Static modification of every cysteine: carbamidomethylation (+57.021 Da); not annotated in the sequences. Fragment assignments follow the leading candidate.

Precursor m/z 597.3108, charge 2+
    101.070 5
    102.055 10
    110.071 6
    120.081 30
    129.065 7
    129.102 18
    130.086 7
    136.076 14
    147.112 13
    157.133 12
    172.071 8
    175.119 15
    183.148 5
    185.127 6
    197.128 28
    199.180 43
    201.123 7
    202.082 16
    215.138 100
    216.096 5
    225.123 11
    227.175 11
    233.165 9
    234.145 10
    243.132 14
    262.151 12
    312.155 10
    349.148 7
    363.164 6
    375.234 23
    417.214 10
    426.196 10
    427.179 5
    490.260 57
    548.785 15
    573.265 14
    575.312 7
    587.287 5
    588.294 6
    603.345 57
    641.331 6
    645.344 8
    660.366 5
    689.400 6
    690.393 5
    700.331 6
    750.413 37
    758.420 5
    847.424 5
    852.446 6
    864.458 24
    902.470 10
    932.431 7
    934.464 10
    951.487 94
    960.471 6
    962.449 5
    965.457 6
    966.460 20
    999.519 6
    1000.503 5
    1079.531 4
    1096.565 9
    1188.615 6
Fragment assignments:
175.119	y1
262.151	y2
375.234	y3
490.260	y4
603.345	y5
750.413	y6
864.458	y7
951.487	y8
243.132	b2
847.424	y7-NH3
934.464	y8-NH3
225.123	b2-H2O
312.155	b3-H2O
426.196	b4-H2O
427.179	b4-NH3
573.265	b5-H2O
102.055	a1
215.138	a2
201.123	int IS
202.082	int SN
349.148	int SNF
120.081	immonium F
What it could be:
  EISNFIDLSR, probability 0.99
PTMs: none; Theoretical neutral mass: 1192.6088 Da; Backbone bonds with an ion: 8 of 9; From protein: Uncharacterized protein (pRL110357, Q1M629); Protein positions: 52-61; Species: Rhizobium johnstonii; Stretches of unproven order: E1-I2

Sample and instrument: A ground-truth metaproteomics dataset built to benchmark statistical methods for differential protein abundance. Six microbes were grown in biological quadruplicate under one or two conditions (temperature, light, medium, or closely related strains) and their peptides were mixed at defined ratios into three background matrices (mouse feces, sterile corn root, gnotobiotic mouse feces), giving 13 mixes of different complexity in quadruplicate; pure cultures were also measured. The digest was prepared with trypsin. Acquisition details: instrument Orbitrap Exploris 480, fragmentation HCD.